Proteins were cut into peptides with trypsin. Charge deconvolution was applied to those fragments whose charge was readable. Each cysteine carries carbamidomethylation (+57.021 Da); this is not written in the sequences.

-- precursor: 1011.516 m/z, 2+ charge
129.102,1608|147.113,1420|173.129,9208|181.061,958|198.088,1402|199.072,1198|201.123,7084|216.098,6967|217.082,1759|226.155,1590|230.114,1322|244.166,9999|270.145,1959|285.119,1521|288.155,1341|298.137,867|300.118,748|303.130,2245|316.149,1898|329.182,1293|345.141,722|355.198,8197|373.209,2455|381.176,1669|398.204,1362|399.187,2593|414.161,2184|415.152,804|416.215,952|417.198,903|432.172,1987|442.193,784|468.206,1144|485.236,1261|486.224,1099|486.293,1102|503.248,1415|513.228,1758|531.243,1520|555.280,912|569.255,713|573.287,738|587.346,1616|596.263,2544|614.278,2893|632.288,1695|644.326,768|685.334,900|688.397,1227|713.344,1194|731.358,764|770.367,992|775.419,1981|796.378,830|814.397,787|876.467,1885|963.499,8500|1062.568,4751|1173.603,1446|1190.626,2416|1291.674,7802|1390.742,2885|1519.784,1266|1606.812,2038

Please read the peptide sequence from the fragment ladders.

Precursor m/z 1011.516, charge 2+, neutral mass 2021.017 Da.

From the C-terminus, the y series, with water plus one proton (19.018) as its origin:
y1 147.113: +128.095 = K
y2 244.166: +97.053 = P
y3 373.209: +129.043 = E
y4 486.293: +113.084 = L/I
y5 587.346: +101.053 = T
y7 775.419: +188.073 = a mass that would fit G + M, or S + T
y8 876.467: +101.048 = T
y9 963.499: +87.032 = S
y10 1062.568: +99.069 = V
y11 1190.626: +128.058 = Q
y12 1291.674: +101.048 = T
y13 1390.742: +99.068 = V
y14 1519.784: +129.042 = E
y15 1606.812: +87.028 = S
Step from the last y ion to MH+: 415.21 = an unresolved gap

b ions in order from the N-terminus, measured from a proton (1.007):
b2 201.123: +200.116 = a mass that would fit L/I + S, or T + V
b3 288.155: +87.032 = S
b4 416.215: +128.060 = Q
b5 503.248: +87.033 = S
b6 632.288: +129.040 = E
b7 731.358: +99.070 = V

So far the sequence reads {200.116}SQSEVTQVST{188.073}TLEPK, with masses in place of the unread parts. Any L could be I.

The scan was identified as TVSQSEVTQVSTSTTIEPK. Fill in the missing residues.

TV accounts for the 200.116 gap (calc. 200.116).
ST accounts for the 188.073 gap (calc. 188.080).
Peptide mass: 2021.016 Da (calculated).

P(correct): 99%
Annotated peaks: {"129.102": "y1-H2O+", "147.113": "y1+", "173.129": "a2+", "198.088": "internal SQ-H2O", "199.072": "internal SE-H2O", "201.123": "b2+", "216.098": "internal SQ", "217.082": "internal SE", "226.155": "y2-H2O+", "230.114": "internal TQ", "244.166": "y2+", "270.145": "b3-H2O+", "285.119": "internal SQS-H2O", "288.155": "b3+", "303.130": "internal SQS", "316.149": "internal SEV", "329.182": "internal VTQ", "345.141": "internal QSE", "355.198": "y3-H2O+", "373.209": "y3+", "398.204": "b4-H2O+", "399.187": "b4-NH3+", "416.215": "b4+", "417.198": "internal SEVT", "432.172": "internal SQSE", "485.236": "b5-H2O+", "486.224": "b5-NH3+", "486.293": "y4+", "503.248": "b5+", "587.346": "y5+", "614.278": "b6-H2O+", "632.288": "b6+", "713.344": "b7-H2O+", "731.358": "b7+", "775.419": "y7+", "814.397": "b8-H2O+", "876.467": "y8+", "963.499": "y9+", "1062.568": "y10+", "1173.603": "y11-NH3+", "1190.626": "y11+", "1291.674": "y12+", "1390.742": "y13+", "1519.784": "y14+", "1606.812": "y15+"}